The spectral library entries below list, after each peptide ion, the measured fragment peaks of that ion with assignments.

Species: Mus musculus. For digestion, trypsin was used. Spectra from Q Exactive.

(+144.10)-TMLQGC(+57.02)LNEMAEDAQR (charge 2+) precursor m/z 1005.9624
110.071/9
112.087/9 = R-NH3 immonium
119.979/8
120.080/7
126.569/8
136.075/13
138.055/23
145.109/52 = tag ion
152.046/9
171.424/7
175.119/66 = y1
194.336/8
195.781/8
196.872/7
200.103/14 = internal-AQ
216.146/16
218.163/34 = a1
226.118/24
228.145/14
244.091/13 = internal-NE
246.156/90 = b1
252.098/12
264.899/9
280.961/10
286.152/15 = y2-NH3
291.214/42
303.177/12 = y2
329.192/16
333.171/10
344.205/35
349.204/12 = a2
363.898/11
374.214/100 = y3
377.197/70 = b2
386.251/11
414.442/11
416.224/11
447.878/10
462.289/32 = a3
472.254/37
479.273/20
489.240/22 = y4
490.281/46 = b3
500.249/61
507.269/40
529.308/12
571.322/28
590.343/13 = a4
599.316/24
618.343/24 = b4
642.339/12
648.346/11
689.329/13 = y6
754.273/10
820.363/26 = y7
900.514/13
1016.539/35
1017.527/20
1176.537/16 = y10
1228.620/39
1341.694/11
1368.748/15
1393.580/29 = y12
1412.773/23
Assignment confidence: firm, 99%

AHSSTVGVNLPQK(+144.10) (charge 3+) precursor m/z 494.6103
110.071/14 = H immonium
129.102/9
145.108/53 = tag ion
158.092/12
174.134/6
175.119/46
192.077/7
200.140/8
202.131/20
209.103/25 = b2
226.118/7
228.182/7
230.198/10
232.141/7
258.193/12
258.667/29 = y3(2+)
264.183/7
287.220/15
291.215/87 = y1
292.178/17
296.135/13 = b3
304.191/12
315.214/15
342.177/28
359.204/20
371.192/9
379.210/15
388.268/39
401.264/16 = y2-H2O
402.246/37 = y2-NH3
419.274/23 = y2
422.252/10
425.262/11
448.194/7
455.274/7
466.205/17 = b5-H2O
473.283/26
476.225/11
481.290/12
484.215/9 = b5
485.321/7
485.798/9
499.300/20 = y3-NH3
501.279/19
515.291/11
516.327/99 = y3
565.272/13 = b6-H2O
573.336/14
583.284/10 = b6
600.346/7
602.325/15
612.388/8 = y4-NH3
614.364/11
622.294/17 = b7-H2O
628.381/8
640.305/37 = b7
674.383/33
713.358/8
730.383/36
739.373/15 = b8
787.468/15
843.469/71
844.486/100
853.415/14 = b9
Assignment confidence: firm, 99%

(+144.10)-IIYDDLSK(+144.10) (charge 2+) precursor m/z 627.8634
102.055/7
110.071/23
120.081/14
133.043/7
136.076/32 = Y immonium
145.108/85 = tag ion
158.093/8
159.092/8
163.118/12
166.053/7
175.119/40
228.182/12
230.198/23 = a1
244.178/8
246.157/10
258.193/56 = b1
273.168/7
291.215/100 = y1
359.205/16
371.278/23 = b2
378.247/66 = y2
386.251/22
394.124/13 = internal-YDD
457.289/21
468.274/8
471.305/47
477.278/15
486.304/9
491.331/51 = y3
494.274/7
496.270/7
506.273/7
515.296/9
535.305/19
556.360/12
557.339/9
561.301/13
595.343/14
606.314/12
606.360/40 = y4
611.296/13
619.323/17
619.815/12
620.317/33
649.368/17 = b4
719.384/13
721.386/36 = y5
764.396/23 = b5
785.453/8
792.396/7
838.407/12
884.449/56 = y6
937.442/16
955.454/8
965.426/8
979.520/8 = y7-H2O
983.445/31
997.533/53 = y7
1051.520/7
1053.545/8
1082.593/7
1109.552/22
1110.624/38
1111.529/54
Assignment confidence: firm, 99%

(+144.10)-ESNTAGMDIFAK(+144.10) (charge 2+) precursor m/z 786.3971
110.071/20
120.081/11 = F immonium
129.102/7
130.086/7
136.076/43
138.055/8
145.109/48 = tag ion
158.093/21
163.119/10
175.119/29
183.113/7
183.149/9
184.097/14
186.087/15
211.108/8
211.144/10
212.103/8
228.183/7
229.119/13
240.134/10
246.157/18 = a1
247.128/10
258.193/16
274.153/22 = b1
276.166/9
278.114/7
286.140/20
291.214/47 = y1
299.171/17
338.183/34
343.161/15
350.146/7
362.252/25 = y2
365.196/8
372.237/51
388.232/7
426.196/17
443.310/36
448.231/7
449.236/11
471.305/100
475.227/17 = b3
497.296/11
509.321/23 = y3
554.275/10
558.264/10 = b4-H2O
606.375/15
622.404/11 = y4
634.368/54
647.311/7 = b5
704.332/11 = b6
737.433/9 = y5
740.353/6
769.431/9
797.433/15
911.475/14
925.496/9 = y7
950.403/15 = b8
956.412/8
1040.520/10
1085.494/8
1086.499/18
1172.624/8
1272.579/8
Assignment confidence: good, 90%